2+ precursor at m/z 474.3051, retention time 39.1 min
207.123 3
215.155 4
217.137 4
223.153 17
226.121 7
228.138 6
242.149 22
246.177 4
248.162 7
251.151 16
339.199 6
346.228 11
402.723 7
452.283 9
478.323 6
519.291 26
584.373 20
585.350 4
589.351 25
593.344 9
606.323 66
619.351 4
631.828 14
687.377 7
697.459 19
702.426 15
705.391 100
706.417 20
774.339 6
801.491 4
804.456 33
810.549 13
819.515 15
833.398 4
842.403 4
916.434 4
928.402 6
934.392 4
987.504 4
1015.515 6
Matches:
- HIIPQIVK: near certain, 99%
Intensity explained: 28%; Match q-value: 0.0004; Measured neutral mass: 946.596 Da; Stretches of unproven order: P4-Q5
Annotation:
207.123 3 n/a
215.155 4 n/a
217.137 4 n/a
223.153 17 a2
226.121 7 n/a
228.138 6 n/a
242.149 22 n/a
246.177 4 y2
248.162 7 n/a
251.151 16 b2
339.199 6 int. IPQ
346.228 11 b3-H2O
402.723 7 n/a
452.283 9 int. IIPQ
478.323 6 n/a
519.291 26 n/a
584.373 20 y5
585.350 4 n/a
589.351 25 b5
593.344 9 n/a
606.323 66 n/a
619.351 4 n/a
631.828 14 n/a
687.377 7 n/a
697.459 19 y6
702.426 15 b6
705.391 100 n/a
706.417 20 n/a
774.339 6 n/a
801.491 4 b7
804.456 33 n/a
810.549 13 y7
819.515 15 n/a
833.398 4 n/a
842.403 4 n/a
916.434 4 n/a
928.402 6 n/a
934.392 4 n/a
987.504 4 n/a
1015.515 6 n/a

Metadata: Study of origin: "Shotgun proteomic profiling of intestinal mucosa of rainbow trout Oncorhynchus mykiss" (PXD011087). The sample material stems from Oncorhynchus mykiss. Experimental condition: material: posterior intestinal mucosa; treatment: mock exposure (sterile tryptic soya broth); time: 3 days post exposure; extract: FASP tryptic digest. The proteins had been digested by trypsin. The peptides were measured on TripleTOF 5600.